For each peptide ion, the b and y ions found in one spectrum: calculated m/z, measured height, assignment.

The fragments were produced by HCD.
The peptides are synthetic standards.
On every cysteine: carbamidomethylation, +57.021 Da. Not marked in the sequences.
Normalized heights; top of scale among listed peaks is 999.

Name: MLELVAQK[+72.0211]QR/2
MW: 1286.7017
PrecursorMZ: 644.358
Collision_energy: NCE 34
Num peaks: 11
175.119 999 y1+
245.132 263 b2+
303.178 110 y2+
374.174 207 b3+
487.258 71 b4+
503.294 81 y3+
631.352 145 y4+
702.389 338 y5+
801.458 358 y6+
914.542 174 y7+
1043.584 176 y8+

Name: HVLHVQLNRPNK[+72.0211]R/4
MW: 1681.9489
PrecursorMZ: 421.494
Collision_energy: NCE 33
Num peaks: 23
175.119 274 y1+
237.135 231 b2+
244.142 185 b4++
245.143 11 y3++
293.669 21 y4++
350.219 251 b3+
357.706 58 b6++
375.235 48 y2+
428.741 106 y6++
445.253 165 y10+++
482.948 26 y11+++
485.283 408 y7++
487.278 235 b4+
489.278 44 y3+
515.971 19 y12+++
549.312 999 y8++
549.320 999 b9++
586.331 229 y4+
598.847 470 y9++
667.376 92 y10++
714.405 19 b6+
723.918 21 y11++
941.532 17 b8+

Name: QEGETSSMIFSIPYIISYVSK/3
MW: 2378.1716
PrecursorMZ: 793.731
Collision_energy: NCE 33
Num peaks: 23
147.113 66 y1+
234.145 119 y2+
258.108 68 b2+
315.130 25 b3+
333.213 77 y3+
444.173 34 b4+
496.277 107 y4+
535.300 205 y9++
545.220 19 b5+
583.309 231 y5+
591.842 25 y10++
632.252 18 b6+
696.393 226 y6+
719.284 111 b7+
809.477 222 y7+
850.325 330 b8+
963.409 125 b9+
968.510 370 y17++
972.540 150 y8+
1069.593 999 y9+
1197.509 25 b11+
1269.709 66 y11+
1416.777 39 y12+

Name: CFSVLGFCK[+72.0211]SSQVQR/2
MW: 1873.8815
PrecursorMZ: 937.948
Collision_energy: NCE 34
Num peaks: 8
175.119 999 y1+
303.178 185 y2+
402.246 186 y3+
530.305 126 y4+
617.337 309 y5+
704.369 467 y6+
904.485 440 y7+
1268.605 561 y10+

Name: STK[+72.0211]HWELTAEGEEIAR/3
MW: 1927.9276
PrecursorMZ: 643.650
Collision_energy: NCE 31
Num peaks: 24
175.119 416 y1+
189.087 165 b2+
246.156 274 y2+
309.166 16 y5++
356.674 25 b5++
359.240 160 y3+
402.198 53 y7++
421.196 84 b6++
477.738 96 b7++
488.283 458 y4+
526.262 129 b4+
528.261 78 b8++
563.780 118 b9++
617.325 130 y5+
674.347 999 y6+
702.344 55 y12++
712.341 115 b5+
803.389 469 y7+
841.384 302 b6+
842.397 74 b14++
874.427 305 y8+
954.468 135 b7+
975.474 93 y9+
1055.516 81 b8+